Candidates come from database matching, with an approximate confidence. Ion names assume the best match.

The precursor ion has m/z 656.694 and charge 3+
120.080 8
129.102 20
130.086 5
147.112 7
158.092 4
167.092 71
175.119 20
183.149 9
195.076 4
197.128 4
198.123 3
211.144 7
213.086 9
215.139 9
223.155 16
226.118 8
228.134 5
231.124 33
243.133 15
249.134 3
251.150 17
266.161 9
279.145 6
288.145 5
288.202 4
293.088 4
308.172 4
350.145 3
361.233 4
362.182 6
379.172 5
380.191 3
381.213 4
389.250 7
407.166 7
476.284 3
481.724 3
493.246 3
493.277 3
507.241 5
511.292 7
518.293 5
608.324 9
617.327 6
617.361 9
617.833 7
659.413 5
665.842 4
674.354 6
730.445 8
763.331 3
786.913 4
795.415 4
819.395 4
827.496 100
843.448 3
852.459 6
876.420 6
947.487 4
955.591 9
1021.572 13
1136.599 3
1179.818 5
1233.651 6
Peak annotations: 175.119: y1, 288.202: y2, 389.250: y3, 518.293: y4, 617.361: y5, 730.445: y6, 827.496: y7, 1021.572: y8, 511.292: y8++, 1136.599: y9, 1233.651: y10, 617.327: y10++, 674.354: y11++, 795.415: y13++, 266.161: b2, 947.487: b8, 158.092: y1-NH3, 608.324: y10-H2O++, 665.842: y11-NH3++, 843.448: y14-NH3++, 249.134: b2-NH3, 361.233: b3-H2O, 362.182: int(HLE-H2O), 380.191: int(HLE), 407.166: int(PDH[Carbamidomethyl]), 493.277: int(HLEI), 617.833: y10++ M+1
Candidate: KHLEINPDH[Carbamidomethyl]PIVETLR (0.90)
Elemental formula: C87H142N26O26 | Explained intensity: 44% | Cleavages seen: 13 of 15 | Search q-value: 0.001 | From protein: Heat shock protein HSP 90-beta (HSP90AB1, P08238) | Protein's organism: Homo sapiens | Observed mass: 1967.060 Da | Order taken from the database: K1-H2, E4-I5

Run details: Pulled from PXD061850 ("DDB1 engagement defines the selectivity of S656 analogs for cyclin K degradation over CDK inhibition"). Sample origin: Homo sapiens. Experimental condition: strain: OCI-AML5; material: cells. Protease: trypsin. Note that the data were acquired on Q Exactive HF with HCD fragmentation.